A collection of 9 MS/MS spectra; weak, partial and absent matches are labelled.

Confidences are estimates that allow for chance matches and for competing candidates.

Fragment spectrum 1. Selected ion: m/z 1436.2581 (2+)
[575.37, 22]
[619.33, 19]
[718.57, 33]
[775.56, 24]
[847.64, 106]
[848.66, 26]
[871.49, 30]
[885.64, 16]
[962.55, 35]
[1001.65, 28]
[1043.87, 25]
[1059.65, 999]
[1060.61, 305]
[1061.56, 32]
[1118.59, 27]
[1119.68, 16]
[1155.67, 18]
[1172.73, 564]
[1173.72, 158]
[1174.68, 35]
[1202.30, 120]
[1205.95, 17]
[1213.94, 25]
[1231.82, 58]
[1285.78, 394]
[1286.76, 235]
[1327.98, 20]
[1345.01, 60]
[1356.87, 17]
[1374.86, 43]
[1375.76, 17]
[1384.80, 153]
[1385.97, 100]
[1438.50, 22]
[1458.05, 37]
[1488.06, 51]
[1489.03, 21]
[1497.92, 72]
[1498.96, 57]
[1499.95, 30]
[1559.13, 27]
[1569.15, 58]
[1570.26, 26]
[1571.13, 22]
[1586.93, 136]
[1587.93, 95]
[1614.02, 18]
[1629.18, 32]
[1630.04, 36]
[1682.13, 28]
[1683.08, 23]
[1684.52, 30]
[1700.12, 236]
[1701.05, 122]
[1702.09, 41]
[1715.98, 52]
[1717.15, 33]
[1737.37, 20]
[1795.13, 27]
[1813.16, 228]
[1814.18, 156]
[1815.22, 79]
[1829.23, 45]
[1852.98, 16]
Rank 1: EEPPEPVPSPIIPILPSTAGKSSESRR selected as M+1 [25%] or IVLAEKSAAC(+57.02)EALLEEIAVNTAVAEEK [5%]
More than one peptide fits the precursor and some of the fragments.
Measured neutral mass: 2870.502 Da (M+1 peak)
Peak annotations under the best match: 847.64 a8 | 962.55 b9 | 1059.65 b10 | 1060.61 b10 isotope | 1172.73 b11 | 1173.72 b11 isotope | 1285.78 b12 | 1286.76 b12 isotope | 1682.13 y16-17 | 1683.08 y16-17 isotope | 1795.13 y17-17

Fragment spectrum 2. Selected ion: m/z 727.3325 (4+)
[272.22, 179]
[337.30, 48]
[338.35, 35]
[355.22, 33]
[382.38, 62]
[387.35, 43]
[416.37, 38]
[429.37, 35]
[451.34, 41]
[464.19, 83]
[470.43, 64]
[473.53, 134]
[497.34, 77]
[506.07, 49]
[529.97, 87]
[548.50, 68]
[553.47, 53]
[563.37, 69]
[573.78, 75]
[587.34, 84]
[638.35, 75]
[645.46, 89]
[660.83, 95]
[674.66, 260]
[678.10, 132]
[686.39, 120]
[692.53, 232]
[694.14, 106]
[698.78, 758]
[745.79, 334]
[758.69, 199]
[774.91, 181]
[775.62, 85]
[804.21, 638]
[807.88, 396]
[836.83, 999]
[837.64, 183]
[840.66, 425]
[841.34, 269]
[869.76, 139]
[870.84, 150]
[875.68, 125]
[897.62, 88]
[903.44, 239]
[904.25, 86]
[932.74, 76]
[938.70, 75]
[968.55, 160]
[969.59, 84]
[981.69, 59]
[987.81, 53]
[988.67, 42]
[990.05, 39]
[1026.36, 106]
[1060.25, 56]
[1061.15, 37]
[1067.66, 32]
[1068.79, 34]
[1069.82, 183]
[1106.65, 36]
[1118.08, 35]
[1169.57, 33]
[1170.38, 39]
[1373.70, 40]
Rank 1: QATVSWDSGGSDEAPPKPSRPGY(+79.97)PSPR [40%] or QATVSWDSGGSDEAPPKPSRPGYPS(+79.97)PR [20%] or QATVSWDSGGS(+79.97)DEAPPKPSRPGYPSPR [10%] or QATVSWDS(+79.97)GGSDEAPPKPSRPGYPSPR [5%]
Too few site-determining ions to place the modification firmly.
Measured neutral mass: 2905.301 Da
Peak annotations under the best match: 272.22 y2 | 506.07 y13^3 | 660.83 b13^2 | 678.10 y19^3 | 745.79 y21^3 | 758.69 y13^2 | 836.83 y23^3 | 869.76 y24^3 | 903.44 y25^3 | 987.81 y18^2 | 1060.25 y20^2

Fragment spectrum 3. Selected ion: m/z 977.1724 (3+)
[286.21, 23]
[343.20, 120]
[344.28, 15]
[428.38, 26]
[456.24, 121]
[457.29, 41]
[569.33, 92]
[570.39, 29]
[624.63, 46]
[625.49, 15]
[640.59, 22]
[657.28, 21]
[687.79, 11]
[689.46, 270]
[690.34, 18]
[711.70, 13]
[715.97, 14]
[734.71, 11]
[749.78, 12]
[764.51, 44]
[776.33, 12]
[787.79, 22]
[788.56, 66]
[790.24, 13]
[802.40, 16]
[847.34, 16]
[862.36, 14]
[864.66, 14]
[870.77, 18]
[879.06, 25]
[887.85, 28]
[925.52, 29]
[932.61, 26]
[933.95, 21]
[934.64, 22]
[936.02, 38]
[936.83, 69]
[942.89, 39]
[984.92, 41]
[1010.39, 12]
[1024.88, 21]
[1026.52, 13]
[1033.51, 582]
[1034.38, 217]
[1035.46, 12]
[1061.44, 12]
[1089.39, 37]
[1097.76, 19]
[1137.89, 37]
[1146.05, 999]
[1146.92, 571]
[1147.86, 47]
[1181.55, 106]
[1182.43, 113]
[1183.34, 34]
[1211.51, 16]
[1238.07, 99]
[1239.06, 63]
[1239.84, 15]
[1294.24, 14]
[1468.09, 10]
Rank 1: (+27.99)-GAEGILAPQPPPPQQHQERPGAAAIGSAR [40%]
Measured neutral mass: 2928.495 Da
Peak annotations: 286.21 b3 | 343.20 b4 | 456.24 b5 | 457.29 b5 isotope | 569.33 b6 | 570.39 b6 isotope | 624.63 y18^3 | 640.59 b7 | 689.46 y20^3 | 925.52 y27^3 | 936.02 y18^2 | 984.92 y19^2 | 1033.51 y20^2 | 1146.05 y22^2 | 1181.55 y23^2 | 1238.07 y24^2

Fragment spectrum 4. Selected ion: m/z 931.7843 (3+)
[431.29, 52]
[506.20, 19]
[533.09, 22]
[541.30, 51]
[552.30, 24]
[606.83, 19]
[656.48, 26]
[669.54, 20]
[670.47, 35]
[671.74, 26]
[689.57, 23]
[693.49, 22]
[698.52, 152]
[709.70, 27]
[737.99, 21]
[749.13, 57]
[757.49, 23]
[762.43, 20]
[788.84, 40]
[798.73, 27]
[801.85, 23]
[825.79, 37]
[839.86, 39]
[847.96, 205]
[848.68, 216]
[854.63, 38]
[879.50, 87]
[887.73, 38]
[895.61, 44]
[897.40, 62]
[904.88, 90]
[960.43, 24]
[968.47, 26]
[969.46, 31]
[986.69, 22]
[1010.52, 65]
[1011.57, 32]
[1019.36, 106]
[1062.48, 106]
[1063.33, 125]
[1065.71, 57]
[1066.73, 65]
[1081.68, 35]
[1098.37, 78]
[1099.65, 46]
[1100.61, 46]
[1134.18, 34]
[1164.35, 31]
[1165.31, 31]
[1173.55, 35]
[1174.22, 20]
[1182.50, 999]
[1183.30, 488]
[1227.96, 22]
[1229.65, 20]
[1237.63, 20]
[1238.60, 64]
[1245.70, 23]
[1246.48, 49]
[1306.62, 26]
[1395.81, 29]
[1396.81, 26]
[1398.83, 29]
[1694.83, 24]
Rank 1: SSQQPAASTQLPTTPSSNPSGLN(+0.98)QHTR [35%]
Measured neutral mass: 2792.331 Da
Peak annotations: 431.29 b4 | 541.30 y4 | 656.48 y5 | 670.47 b7 | 698.52 y13^2 | 757.49 b8 | 847.96 y16^2 | 904.88 y17^2 | 969.46 b10-17 | 986.69 b10 | 1010.52 y9 | 1011.57 y9 isotope | 1019.36 y19^2 | 1062.48 y20^2 | 1098.37 y21^2 | 1099.65 b11 | 1182.50 y23^2 | 1395.81 y13 | 1396.81 y13 isotope | 1398.83 b14 | 1694.83 y16

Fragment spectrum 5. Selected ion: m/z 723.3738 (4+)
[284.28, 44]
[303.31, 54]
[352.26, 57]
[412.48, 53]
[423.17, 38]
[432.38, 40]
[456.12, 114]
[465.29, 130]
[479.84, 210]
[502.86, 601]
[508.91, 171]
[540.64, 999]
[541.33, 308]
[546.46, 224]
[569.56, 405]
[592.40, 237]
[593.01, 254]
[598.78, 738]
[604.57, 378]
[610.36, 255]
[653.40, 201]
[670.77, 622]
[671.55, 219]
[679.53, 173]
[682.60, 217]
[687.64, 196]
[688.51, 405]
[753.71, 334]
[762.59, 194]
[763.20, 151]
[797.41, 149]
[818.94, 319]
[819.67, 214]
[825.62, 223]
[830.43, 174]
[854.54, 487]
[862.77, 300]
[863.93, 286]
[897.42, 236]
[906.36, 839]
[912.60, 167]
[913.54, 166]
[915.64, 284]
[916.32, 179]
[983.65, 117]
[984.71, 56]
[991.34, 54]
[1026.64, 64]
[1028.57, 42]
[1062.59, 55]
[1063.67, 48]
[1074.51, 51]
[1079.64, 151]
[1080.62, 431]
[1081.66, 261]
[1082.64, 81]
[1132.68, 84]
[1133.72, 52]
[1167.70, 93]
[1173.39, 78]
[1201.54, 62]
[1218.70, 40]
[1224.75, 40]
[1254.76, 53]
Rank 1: KPPRPGAPGHLGSLASLSSPADSYN(+0.98)EGVK [80%]
Measured neutral mass: 2889.466 Da
Peak annotations: 303.31 y3 | 432.38 y4 | 456.12 b14^3 | 479.84 b15^3 | 508.91 b16^3 | 604.57 b19^3 | 753.71 y23^3 or b16-18^2 | 762.59 b16^2 | 797.41 y7 | 818.94 b17^2 | 830.43 a9 | 862.77 b18^2 | 906.36 b19^2 | 912.60 y8 | 915.64 b28^3 or y28-18^3 | 983.65 y9 | 984.71 y9 isotope | 1062.59 y10-18 | 1080.62 y10 | 1081.66 y10 isotope | 1167.70 y11 | 1224.75 a13 | 1254.76 y12

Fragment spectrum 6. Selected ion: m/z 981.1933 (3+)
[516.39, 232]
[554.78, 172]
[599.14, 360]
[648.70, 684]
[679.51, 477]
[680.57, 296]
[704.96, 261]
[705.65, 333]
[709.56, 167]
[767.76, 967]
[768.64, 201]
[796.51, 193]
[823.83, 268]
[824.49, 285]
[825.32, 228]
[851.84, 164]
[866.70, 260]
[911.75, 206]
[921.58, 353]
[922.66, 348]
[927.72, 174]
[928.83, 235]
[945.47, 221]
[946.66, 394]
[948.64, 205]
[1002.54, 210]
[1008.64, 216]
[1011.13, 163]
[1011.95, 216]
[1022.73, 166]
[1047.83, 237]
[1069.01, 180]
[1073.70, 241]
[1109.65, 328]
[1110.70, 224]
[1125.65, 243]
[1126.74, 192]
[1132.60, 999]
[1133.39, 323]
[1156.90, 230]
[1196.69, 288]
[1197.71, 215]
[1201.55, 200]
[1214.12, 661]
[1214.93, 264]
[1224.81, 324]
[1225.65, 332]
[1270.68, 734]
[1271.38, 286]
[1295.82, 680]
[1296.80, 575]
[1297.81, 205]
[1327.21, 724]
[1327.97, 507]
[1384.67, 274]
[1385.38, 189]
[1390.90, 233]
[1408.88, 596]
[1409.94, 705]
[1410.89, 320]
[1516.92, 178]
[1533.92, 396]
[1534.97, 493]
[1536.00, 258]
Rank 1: (+57.02)-QILGQLDGGSVAVLPVIDSTNQYLLDR [45%] or QILGQLD(+57.02)GGSVAVLPVIDSTNQYLLDR [25%]
Too few site-determining ions to place the modification firmly.
Measured neutral mass: 2940.558 Da
Peak annotations under the best match: 516.39 y4 | 648.70 b13^2 | 679.51 y5 | 704.96 b14^2 | 767.76 y13^2 | 921.58 y7 | 1008.64 b10-18 | 1011.13 b20^2 | 1022.73 y8 | 1109.65 y9 | 1110.70 y9 isotope | 1125.65 b11 | 1126.74 b11 isotope | 1132.60 b22^2 | 1196.69 b12 | 1197.71 b12 isotope | 1214.12 b23^2 | 1224.81 y10 | 1295.82 b13 | 1296.80 b13 isotope | 1327.21 b25^2 | 1384.67 b26^2 | 1390.90 b14-18 | 1408.88 b14 | 1516.92 y13-17 | 1533.92 y13

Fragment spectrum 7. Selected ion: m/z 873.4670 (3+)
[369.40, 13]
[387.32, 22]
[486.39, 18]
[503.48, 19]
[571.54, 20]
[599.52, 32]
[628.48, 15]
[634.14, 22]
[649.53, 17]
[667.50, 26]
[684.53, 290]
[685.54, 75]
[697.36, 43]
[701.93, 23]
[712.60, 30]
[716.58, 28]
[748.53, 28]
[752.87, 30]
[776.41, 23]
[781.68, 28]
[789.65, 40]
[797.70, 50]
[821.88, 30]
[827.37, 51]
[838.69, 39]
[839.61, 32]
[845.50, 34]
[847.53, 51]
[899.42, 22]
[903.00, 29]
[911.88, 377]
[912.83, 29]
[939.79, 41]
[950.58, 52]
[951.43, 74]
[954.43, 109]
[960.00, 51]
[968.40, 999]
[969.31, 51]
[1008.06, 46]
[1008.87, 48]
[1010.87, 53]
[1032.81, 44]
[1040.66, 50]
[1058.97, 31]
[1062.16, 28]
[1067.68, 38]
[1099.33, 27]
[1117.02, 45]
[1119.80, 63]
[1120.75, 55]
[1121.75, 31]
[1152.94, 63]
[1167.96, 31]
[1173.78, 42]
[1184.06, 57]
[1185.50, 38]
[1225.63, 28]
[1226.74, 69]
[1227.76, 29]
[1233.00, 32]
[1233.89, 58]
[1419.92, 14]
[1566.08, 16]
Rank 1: (+57.02)-DTIVLLC(+57.02)KPEPELNAAIPSANPAK [20%] or D(+57.02)TIVLLC(+57.02)KPEPELNAAIPSANPAK [15%]
Too few site-determining ions to place the modification firmly.
Measured neutral mass: 2617.379 Da
Peak annotations under the best match: 387.32 b3 | 486.39 b4 | 599.52 b5 | 667.50 y7-17 | 684.53 y7 | 685.54 y7 isotope | 712.60 b6 | 797.70 y8 | 911.88 b16^2 | 939.79 y10 | 954.43 y18^2 | 968.40 b17^2 | 1010.87 y19^2 | 1117.02 y21^2 | 1152.94 b21^2 | 1226.74 b10 | 1227.76 b10 isotope | 1566.08 b13

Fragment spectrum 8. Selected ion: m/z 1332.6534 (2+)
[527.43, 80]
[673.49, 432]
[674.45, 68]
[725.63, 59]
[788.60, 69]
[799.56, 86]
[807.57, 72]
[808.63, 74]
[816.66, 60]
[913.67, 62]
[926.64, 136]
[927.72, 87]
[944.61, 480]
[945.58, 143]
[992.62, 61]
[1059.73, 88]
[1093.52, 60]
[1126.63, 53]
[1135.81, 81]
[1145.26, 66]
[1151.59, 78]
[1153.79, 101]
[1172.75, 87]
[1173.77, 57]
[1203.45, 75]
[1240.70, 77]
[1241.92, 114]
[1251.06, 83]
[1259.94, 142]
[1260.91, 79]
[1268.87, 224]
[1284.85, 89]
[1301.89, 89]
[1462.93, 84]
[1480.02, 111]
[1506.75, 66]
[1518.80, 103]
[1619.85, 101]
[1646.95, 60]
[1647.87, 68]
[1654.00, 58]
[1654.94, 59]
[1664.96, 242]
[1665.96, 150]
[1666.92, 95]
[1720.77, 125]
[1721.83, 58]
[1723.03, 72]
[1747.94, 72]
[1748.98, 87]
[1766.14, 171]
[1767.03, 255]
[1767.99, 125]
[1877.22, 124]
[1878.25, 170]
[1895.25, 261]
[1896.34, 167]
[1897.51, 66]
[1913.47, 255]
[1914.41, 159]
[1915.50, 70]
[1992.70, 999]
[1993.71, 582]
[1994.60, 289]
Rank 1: FSESTTVFTGQC(+57.02)FIDRN(+0.98)GKEVLK [75%] or FSESTTVFTGQC(+57.02)FIDR(+0.98)NGKEVLK [5%]
Too few site-determining ions to place the modification firmly.
Measured neutral mass: 2663.292 Da
Peak annotations under the best match: 673.49 y6 | 674.45 y6 isotope | 788.60 y7 | 926.64 y8-18 | 927.72 y8-18 isotope | 944.61 y8 | 945.58 y8 isotope | 1059.73 y9 | 1153.79 b20^2 | 1172.75 y10 | 1173.77 y10 isotope | 1301.89 y11-18 | 1462.93 y12-17 | 1480.02 y12 | 1646.95 y14-18 | 1647.87 y14-17 | 1664.96 y14 | 1665.96 y14 isotope | 1720.77 b15 | 1721.83 b15 isotope | 1747.94 y15-18 | 1748.98 y15-17 | 1766.14 y15

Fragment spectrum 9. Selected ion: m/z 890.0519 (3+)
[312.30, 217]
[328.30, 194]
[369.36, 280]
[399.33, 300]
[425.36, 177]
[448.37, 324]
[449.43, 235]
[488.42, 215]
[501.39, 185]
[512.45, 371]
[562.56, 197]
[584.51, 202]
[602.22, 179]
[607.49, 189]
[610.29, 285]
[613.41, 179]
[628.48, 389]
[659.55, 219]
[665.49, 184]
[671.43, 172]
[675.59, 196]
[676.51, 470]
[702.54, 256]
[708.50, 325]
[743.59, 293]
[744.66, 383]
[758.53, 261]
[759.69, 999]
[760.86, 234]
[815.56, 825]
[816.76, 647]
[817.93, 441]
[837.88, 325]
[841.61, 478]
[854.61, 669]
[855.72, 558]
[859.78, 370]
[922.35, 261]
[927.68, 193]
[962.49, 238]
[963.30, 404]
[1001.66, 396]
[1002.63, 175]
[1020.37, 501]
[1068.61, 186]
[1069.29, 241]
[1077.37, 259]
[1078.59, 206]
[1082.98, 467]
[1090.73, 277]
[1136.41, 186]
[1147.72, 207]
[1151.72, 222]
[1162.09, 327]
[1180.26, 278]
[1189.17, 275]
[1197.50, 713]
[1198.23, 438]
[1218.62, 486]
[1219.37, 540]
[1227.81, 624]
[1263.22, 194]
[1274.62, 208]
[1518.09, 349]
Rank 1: NTGGWNDYKNNNSSN(+0.98)WGGGRPDEK [55%] or NTGGWNDYKNN(+0.98)NSSNWGGGRPDEK [15%] or NTGGWNDYKN(+0.98)NNSSNWGGGRPDEK [15%] or NTGGWNDYKNNN(+0.98)SSNWGGGRPDEK [5%]
Too few site-determining ions to place the modification firmly.
Protein: Trinucleotide repeat-containing gene 6B protein (TNRC6B, Q9UPQ9)
Position in protein: 694-717
Measured neutral mass: 2667.134 Da
Peak annotations under the best match: 488.42 y4 | 602.22 a6 or y11^2 | 758.53 y7 | 759.69 y14^2 | 815.56 y8 | 841.61 b23^3 | 927.68 b16^2 | 962.49 y17^2 | 1001.66 y9 | 1002.63 y9 isotope | 1020.37 y18^2 | 1077.37 y19^2

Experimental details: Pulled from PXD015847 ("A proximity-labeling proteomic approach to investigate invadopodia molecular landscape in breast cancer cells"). Material from Homo sapiens was analysed. BioID proximity biotinylation was used to map the in-cell neighbours of the invadopodia protein Tks5 in MDA-MB-231 breast cancer cells seeded on gelatin. Biotinylated proteins captured from cells expressing full-length Tks5-BirA*, PX-domain-deleted Tks5-BirA* (short form, not localized to invadopodia) or BirA* alone were compared by label-free quantification, with biological duplicates each injected three times. Digestion: trypsin. These spectra were measured on LTQ Orbitrap Velos. MS2 resolution: low (0.5 m/z tolerance).